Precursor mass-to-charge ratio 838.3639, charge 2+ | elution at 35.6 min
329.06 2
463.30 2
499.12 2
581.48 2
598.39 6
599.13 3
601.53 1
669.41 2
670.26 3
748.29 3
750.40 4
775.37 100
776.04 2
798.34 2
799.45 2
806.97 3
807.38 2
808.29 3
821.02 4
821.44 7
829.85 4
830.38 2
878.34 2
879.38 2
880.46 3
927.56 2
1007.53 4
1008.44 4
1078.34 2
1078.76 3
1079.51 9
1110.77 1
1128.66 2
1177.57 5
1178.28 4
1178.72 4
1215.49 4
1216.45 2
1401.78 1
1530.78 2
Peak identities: [(670.26, "y8-H2O"), (807.38, "b8-H2O"), (808.29, "b8-NH3")]
ID: TM[Oxidation]GGVSM[Oxidation]EYSAGAGPTK - 0.60 / HSYSGHEQTTQTGSR - 0.05 / something unlisted - 0.35

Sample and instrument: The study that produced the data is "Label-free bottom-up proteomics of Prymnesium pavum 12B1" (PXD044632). The biological source of the sample is Prymnesium parvum. Proteins were proteolysed with trypsin. The fragmentation method was CID, and the measurements were made on Orbitrap Fusion. The fragment scans are low resolution (about ±0.5 m/z).